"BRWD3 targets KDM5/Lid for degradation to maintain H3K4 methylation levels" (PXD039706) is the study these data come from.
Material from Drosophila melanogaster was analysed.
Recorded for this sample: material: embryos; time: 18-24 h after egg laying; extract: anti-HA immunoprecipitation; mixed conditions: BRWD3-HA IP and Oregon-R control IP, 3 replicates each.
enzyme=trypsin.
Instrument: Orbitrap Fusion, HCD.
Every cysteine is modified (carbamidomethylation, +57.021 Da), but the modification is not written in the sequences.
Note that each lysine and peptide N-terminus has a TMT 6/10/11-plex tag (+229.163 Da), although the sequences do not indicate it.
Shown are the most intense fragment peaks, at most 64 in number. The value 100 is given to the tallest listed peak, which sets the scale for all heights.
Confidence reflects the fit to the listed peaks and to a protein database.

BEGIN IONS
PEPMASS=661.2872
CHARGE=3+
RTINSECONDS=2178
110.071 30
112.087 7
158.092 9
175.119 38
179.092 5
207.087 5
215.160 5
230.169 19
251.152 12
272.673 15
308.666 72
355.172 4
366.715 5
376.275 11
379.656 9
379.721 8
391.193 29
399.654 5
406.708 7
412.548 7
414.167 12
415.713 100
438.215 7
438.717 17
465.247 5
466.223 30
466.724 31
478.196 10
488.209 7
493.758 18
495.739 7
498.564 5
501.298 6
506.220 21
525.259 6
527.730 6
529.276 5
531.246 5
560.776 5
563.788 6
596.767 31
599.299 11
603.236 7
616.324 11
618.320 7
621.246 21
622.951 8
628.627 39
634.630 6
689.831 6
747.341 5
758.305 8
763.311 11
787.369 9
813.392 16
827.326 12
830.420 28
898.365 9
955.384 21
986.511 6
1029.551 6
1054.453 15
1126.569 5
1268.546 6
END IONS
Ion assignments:
175.119,y1 +R
616.324,b3 +EEQ
158.092,y1-NH3
599.299,b3-NH3
1054.453,b7-H2O
112.087,immonium R-NH3
230.169,tag ion
Best hit: EEQPDEDQGEEYER
Probability correct: 0.60
Runners-up: something else, 0.40